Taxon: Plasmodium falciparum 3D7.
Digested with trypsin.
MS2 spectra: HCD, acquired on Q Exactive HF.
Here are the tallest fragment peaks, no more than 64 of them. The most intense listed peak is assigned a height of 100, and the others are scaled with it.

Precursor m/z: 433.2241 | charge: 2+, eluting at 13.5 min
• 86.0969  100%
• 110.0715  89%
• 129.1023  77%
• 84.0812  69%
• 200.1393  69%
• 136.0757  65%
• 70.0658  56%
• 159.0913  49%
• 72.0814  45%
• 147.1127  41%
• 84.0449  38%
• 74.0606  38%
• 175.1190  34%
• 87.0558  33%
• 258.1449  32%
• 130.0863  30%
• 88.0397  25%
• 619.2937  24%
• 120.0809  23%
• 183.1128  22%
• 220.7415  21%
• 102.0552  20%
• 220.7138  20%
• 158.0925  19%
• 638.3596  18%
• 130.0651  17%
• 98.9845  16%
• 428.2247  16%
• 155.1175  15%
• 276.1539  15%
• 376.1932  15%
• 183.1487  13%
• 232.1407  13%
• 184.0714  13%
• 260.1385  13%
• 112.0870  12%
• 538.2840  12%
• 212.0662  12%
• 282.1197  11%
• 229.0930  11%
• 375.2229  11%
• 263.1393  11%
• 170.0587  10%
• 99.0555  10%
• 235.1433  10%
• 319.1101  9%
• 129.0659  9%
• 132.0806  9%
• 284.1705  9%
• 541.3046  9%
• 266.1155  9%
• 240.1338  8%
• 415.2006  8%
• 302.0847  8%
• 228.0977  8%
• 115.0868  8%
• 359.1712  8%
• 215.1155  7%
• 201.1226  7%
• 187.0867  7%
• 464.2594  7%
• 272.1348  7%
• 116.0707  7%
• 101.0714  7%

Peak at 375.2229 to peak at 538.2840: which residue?
The gap amounts to 163.0611; the matching residue is tyrosine (Y) at residue mass 163.0633.

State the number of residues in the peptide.
7 residues.

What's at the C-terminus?
Lysine, symbol K.

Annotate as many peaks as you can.
y1-H2O: 129.1023
immonium K-NH3: 84.0812
immonium Y: 136.0757
immonium V: 72.0814
y1: 147.1127
immonium E-H2O: 84.0449
a1: 87.0558
y2-H2O: 258.1449
y1-NH3: 130.0863
immonium E: 102.0552
y2: 276.1539
y4: 538.2840
b2-NH3: 212.0662
b2: 229.0930
y3: 375.2229

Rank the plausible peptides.
NNVYVEK - 0.95

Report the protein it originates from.
Apoptosis-inducing factor, putative (PF3D7_0720400, Q8IBP8), residues 300 to 306.

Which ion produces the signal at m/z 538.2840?
For m/z 538.2840, the assignment is y4: the last 4 residues (YVEK), charge 1+.

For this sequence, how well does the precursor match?
Calculated m/z: 433.2243; error: -0.6 ppm.

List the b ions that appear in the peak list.
b2.